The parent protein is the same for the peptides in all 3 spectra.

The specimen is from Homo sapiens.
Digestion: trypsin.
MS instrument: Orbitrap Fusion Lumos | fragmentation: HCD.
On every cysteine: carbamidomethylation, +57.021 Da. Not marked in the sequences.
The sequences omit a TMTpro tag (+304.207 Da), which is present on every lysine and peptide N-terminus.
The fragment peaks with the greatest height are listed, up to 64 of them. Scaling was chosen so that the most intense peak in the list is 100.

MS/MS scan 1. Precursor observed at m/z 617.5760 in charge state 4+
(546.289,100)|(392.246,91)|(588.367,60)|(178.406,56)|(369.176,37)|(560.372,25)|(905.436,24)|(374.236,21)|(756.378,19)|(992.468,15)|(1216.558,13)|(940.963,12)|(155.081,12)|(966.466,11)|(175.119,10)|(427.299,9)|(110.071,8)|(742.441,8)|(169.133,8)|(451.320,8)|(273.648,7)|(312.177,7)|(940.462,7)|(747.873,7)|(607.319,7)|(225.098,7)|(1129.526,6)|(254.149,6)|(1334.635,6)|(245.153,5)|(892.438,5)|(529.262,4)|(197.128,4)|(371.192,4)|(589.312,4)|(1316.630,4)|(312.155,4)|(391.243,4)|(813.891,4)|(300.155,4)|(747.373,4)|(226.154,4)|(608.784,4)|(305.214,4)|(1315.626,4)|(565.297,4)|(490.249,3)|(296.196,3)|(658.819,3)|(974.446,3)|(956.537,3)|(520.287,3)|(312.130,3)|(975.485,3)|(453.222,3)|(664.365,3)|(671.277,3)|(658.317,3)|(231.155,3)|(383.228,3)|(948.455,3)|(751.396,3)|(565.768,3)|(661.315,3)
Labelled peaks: 175.119 = y1 +R; 312.177 = y2 +H; 546.289 = y4 +PH; 273.648 = y4(2+); 661.315 = y5 +D; 905.436 = y7 +PF; 453.222 = y7(2+); 992.468 = y8 +S; 1129.526 = y9 +H; 1216.558 = y10 +S; 608.784 = y10(2+); 1315.626 = y11 +V; 658.317 = y11(2+); 756.378 = y13(2+) +PV; 813.891 = y14(2+) +D; 940.462 = y17(2+) +PGV; 392.246 = b1 +S; 588.367 = b3 +PV; 742.441 = b5 +PG; 956.537 = b7 +VD; 529.262 = y4-NH3; 747.373 = y13-H2O(2+); 560.372 = a3; 155.081 = internal PG; 169.133 = internal PV-CO; 197.128 = internal PV; 225.098 = internal SH; 254.149 = internal VPG; 296.196 = internal PVV; 312.130 = internal SHS; 312.155 = internal VDP; 369.176 = internal PGVD; 383.228 = internal PVVS; 520.287 = internal PVVSH; 565.297 = internal PVPGVD; 607.319 = internal PVVSHS; 110.071 = immonium H; 305.214 = cleaved tag; 658.819 = y11(2+) 13C; 747.873 = y13-H2O(2+) 13C; 940.963 = y17(2+) 13C; 1316.630 = y11 13C
Putative IDs:
  SPVPGVDPVVSHSPFDPHHR (prob. 99%)

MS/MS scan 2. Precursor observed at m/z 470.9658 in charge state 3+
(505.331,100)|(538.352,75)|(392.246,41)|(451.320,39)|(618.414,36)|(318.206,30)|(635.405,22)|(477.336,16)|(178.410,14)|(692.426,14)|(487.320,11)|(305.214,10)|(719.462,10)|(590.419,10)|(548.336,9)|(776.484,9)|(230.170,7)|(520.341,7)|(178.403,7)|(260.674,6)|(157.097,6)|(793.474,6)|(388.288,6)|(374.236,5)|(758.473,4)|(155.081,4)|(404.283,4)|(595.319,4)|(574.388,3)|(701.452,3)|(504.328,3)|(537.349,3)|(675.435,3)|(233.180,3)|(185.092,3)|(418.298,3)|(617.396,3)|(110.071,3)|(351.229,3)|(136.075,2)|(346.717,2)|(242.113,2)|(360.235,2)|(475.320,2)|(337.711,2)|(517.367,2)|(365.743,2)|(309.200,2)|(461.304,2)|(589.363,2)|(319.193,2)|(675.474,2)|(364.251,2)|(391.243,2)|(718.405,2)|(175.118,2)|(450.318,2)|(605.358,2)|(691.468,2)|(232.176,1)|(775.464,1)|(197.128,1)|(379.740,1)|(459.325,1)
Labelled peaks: 451.320 = y1 +K; 538.352 = y2 +S; 635.405 = y3 +P; 318.206 = y3(2+); 692.426 = y4 +G; 346.717 = y4(2+); 793.474 = y5 +T; 392.246 = b1 +S; 505.331 = b2 +L; 618.414 = b3 +I; 719.462 = b4 +T; 776.484 = b5 +G; 520.341 = y2-H2O; 260.674 = y2-H2O(2+); 617.396 = y3-H2O; 309.200 = y3-H2O(2+); 337.711 = y4-H2O(2+); 775.464 = y5-H2O; 487.320 = b2-H2O; 701.452 = b4-H2O; 758.473 = b5-H2O; 364.251 = a1; 477.336 = a2; 590.419 = a3; 691.468 = a4; 155.081 = internal GP; 157.097 = internal PS-CO; 185.092 = internal PS; 242.113 = internal GPS; 305.214 = cleaved tag
Putative IDs:
  SLITGPSK (prob. 99%)

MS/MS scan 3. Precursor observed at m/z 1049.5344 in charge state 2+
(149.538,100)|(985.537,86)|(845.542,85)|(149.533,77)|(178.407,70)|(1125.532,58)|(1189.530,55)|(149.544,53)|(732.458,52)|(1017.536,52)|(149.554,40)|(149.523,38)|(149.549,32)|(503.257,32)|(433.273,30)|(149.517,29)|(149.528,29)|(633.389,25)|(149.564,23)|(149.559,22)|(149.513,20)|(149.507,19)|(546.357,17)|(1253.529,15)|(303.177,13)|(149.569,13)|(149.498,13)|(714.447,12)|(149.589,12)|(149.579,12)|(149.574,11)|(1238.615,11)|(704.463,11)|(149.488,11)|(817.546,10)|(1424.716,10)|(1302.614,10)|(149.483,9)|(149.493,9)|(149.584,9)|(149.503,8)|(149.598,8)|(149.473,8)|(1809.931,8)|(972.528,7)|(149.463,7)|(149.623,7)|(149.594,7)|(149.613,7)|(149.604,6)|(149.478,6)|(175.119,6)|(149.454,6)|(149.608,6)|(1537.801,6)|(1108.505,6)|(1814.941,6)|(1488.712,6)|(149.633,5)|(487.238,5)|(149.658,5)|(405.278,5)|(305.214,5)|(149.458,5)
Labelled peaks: 175.119 = y1 +R; 303.177 = y2 +Q; 503.257 = y4 +AE; 1253.529 = y10; 433.273 = b1 +Q; 546.357 = b2 +L; 633.389 = b3 +S; 732.458 = b4 +V; 845.542 = b5 +I; 1189.530 = y10-CH4SO; 1302.614 = y11-CH4SO; 1488.712 = y13-CH4SO; 714.447 = b4-H2O; 405.278 = a1; 704.463 = a4; 817.546 = a5; 1017.536 = precursor-CH4SO(2+); 305.214 = cleaved tag
Putative IDs:
  QLSVIPPM(+15.99)M(+15.99)FDAEQR (prob. 99%)

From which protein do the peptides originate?
Nuclear receptor corepressor 1 (NCOR1, O75376).